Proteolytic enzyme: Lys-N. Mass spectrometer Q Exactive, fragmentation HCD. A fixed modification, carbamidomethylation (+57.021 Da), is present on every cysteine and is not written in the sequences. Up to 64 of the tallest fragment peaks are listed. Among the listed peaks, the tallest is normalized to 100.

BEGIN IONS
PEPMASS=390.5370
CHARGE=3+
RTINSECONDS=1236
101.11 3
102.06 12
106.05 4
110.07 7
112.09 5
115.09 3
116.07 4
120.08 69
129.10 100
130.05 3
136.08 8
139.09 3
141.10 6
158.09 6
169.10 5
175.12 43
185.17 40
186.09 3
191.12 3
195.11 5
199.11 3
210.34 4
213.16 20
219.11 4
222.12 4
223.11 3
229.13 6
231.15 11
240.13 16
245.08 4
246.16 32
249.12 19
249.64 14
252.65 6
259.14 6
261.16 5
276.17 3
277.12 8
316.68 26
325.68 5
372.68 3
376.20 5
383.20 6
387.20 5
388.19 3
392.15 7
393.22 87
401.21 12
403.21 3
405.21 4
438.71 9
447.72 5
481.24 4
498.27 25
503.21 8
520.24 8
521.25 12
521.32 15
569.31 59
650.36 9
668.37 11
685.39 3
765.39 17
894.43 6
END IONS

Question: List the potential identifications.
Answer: KFEDEKFAR, very strong, 99%

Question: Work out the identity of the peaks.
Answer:
101.11: a_1
102.06: imm E
112.09: imm R-NH3
120.08: imm F
158.09: y_1-NH3
175.12: y_1
191.12: int FA-CO
219.11: int FA
229.13: y_2-NH3
245.08: int ED
246.16: y_2
249.12: int FE-CO
252.65: y_4-NH3 2+
259.14: b_2-NH3
261.16: y_4 2+
276.17: b_2
277.12: int FE
316.68: y_5-H2O 2+
325.68: y_5 2+
376.20: y_3-NH3
383.20: y_6 2+
387.20: b_3-H2O
388.19: b_3-NH3
392.15: int FED
393.22: y_3
405.21: b_3
438.71: y_7-H2O 2+
447.72: y_7 2+
503.21: b_4-NH3
520.24: b_4
521.25: y_8 2+
521.32: y_4
650.36: y_5
765.39: y_6
894.43: y_7